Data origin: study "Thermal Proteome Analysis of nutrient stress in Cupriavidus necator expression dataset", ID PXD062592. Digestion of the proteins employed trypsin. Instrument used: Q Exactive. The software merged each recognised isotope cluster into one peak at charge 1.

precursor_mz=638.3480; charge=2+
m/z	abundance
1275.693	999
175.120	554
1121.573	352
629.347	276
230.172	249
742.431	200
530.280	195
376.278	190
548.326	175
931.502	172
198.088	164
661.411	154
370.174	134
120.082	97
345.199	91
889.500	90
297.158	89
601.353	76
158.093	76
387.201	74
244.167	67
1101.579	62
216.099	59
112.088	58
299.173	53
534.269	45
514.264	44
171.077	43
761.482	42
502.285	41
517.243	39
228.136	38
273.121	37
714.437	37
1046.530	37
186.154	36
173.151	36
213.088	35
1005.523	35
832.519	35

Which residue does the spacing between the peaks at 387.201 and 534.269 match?
A difference of 147.068 is observed; it matches phenylalanine (F), residue mass 147.068.

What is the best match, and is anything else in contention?
(+229.16)-DGQVIFPDR - high

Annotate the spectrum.
1275.693 is prec; 175.120 is y1; 629.347 is b4; 230.172 is cleaved tag; 742.431 is b5; 530.280 is b3; 931.502 is y8; 370.174 is y3-NH3; 120.082 is immonium F; 345.199 is b1; 889.500 is b6; 601.353 is a4; 158.093 is y1-NH3; 387.201 is y3; 1101.579 is b8; 112.088 is immonium R-NH3; 534.269 is y4; 502.285 is a3; 517.243 is y4-NH3; 228.136 is internal-QV; 273.121 is y2-NH3; 714.437 is a5; 213.088 is internal-PD